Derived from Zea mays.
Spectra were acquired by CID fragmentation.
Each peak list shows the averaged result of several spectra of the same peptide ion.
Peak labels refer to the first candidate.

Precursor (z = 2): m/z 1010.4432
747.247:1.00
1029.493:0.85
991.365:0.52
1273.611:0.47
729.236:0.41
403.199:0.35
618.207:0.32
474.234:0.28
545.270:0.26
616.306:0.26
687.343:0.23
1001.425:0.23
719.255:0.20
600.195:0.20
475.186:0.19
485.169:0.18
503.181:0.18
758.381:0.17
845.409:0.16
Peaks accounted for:
403.199	y5
474.234	y6
475.186	a5
485.169	b5-H2O
503.181	b5
545.270	y7
600.195	b6-H2O
616.306	y8
618.207	b6
687.343	y9
719.255	a7
729.236	b7-H2O
747.247	b7
758.381	y10
845.409	y11
991.365	b9
1001.425	prec-H2O^2+
1029.493	y13
1273.611	y15
Best candidate: GGDSWDEPFPSSAAAAAGGGGR (prob. 0.99)
Calculated monoisotopic mass: 2018.8718 Da